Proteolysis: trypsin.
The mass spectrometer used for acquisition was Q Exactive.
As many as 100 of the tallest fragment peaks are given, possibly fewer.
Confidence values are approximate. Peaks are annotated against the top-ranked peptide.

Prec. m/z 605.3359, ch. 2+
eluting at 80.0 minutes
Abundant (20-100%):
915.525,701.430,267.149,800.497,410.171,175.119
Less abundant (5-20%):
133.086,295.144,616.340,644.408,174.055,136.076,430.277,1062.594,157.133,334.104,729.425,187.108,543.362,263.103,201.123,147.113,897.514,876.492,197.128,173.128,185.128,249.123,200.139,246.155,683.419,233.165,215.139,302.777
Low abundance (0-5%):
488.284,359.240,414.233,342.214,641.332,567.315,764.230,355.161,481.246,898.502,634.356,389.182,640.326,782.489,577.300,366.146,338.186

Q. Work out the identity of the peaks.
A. y1 (175.119) | y3 (359.240) | y4 (430.277) | y5 (543.362) | y6 (644.408) | y7 (701.430) | y8 (800.497) | y9 (915.525) | y10 (1062.594) | b2 (295.144) | b3 (410.171) | y3-NH3 (342.214) | y7-H2O (683.419) | y8-H2O (782.489) | y9-H2O (897.514) | y9-NH3 (898.502) | a2 (267.149) | int LA-CO (157.133) | int LA (185.128) | int TL-H2O (197.128) | int TL (215.139) | int FD (263.103)

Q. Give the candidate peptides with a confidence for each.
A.
1. FFDVGTLAAIR [99%]

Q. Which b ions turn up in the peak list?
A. b2 and b3.

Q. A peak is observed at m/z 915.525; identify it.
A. The peak at m/z 915.525 is the ion y9, which here means the last 9 residues (DVGTLAAIR), charge 1+.